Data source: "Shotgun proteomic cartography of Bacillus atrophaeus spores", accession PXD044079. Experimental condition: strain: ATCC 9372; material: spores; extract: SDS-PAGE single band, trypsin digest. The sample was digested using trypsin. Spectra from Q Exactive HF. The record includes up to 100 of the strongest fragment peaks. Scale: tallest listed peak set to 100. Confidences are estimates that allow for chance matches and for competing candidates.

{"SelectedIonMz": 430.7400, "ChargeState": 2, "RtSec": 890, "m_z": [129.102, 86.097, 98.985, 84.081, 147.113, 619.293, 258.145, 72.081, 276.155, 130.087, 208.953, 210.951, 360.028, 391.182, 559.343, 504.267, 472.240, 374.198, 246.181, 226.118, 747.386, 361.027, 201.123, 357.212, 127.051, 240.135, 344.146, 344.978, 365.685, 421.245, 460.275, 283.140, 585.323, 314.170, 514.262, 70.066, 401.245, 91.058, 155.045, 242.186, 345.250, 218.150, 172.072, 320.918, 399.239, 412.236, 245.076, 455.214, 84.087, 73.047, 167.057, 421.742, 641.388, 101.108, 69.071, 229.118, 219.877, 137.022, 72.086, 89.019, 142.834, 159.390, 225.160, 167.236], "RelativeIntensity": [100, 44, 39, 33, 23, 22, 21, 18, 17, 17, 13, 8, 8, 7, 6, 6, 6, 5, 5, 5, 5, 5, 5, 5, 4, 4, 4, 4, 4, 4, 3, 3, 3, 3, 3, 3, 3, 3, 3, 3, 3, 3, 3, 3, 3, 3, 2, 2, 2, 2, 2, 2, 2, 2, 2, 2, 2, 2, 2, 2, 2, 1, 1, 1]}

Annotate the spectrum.
| m/z | ion |
|---|---|
| 147.113 | y1 +K |
| 276.155 | y2 +E |
| 391.182 | y3 +D |
| 504.267 | y4 +I |
| 619.293 | y5 +D |
| 747.386 | y6 +K |
| 374.198 | y6^2 |
| 242.186 | b2 +IK |
| 357.212 | b3 +D |
| 585.323 | b5 +ID |
| 129.102 | y1-H2O |
| 130.087 | y1-NH3 |
| 258.145 | y2-H2O |
| 365.685 | y6-NH3^2 |
| 225.160 | b2-NH3 |
| 344.146 | internal DID |
| 472.240 | internal KDID |
| 84.081 | immonium K-NH3 |
| 86.097 | immonium L/I |
| 101.108 | immonium K |

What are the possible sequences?
IKDIDEK
How sure: 0.99
Other candidates: -
Another precursor seems to contribute: GNKVDVVK [z=2] - b2 172.072, y2 246.181, y3 345.250, y4 460.275, b5 514.262, y5 559.343